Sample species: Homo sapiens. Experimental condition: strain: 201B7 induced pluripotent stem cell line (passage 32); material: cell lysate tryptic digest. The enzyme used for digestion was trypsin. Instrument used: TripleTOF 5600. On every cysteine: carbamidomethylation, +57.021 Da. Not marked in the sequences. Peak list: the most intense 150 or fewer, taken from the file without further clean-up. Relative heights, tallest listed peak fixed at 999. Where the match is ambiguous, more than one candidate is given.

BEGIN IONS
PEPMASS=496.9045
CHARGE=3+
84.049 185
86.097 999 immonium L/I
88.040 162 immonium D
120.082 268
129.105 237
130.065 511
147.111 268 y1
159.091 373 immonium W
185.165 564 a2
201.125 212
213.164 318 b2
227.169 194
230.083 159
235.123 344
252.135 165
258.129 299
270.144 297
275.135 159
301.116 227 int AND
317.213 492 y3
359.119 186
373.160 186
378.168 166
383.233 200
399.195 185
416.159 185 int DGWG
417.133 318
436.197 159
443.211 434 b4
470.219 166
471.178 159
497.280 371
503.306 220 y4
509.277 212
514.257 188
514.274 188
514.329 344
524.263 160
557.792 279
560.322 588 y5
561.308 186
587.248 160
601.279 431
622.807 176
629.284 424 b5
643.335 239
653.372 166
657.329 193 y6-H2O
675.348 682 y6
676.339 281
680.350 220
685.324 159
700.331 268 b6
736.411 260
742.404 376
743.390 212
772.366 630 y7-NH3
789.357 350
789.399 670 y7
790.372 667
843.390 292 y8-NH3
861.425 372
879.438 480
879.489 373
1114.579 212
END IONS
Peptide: IVDDWANDGWGLK
Confidence: 0.99
Elemental formula: C68H97N17O21
Calculated monoisotopic mass: 1487.7045 Da
Mass error: -8.6 ppm
Bonds covered: 9 of 12
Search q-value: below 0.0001
Taxon: Homo sapiens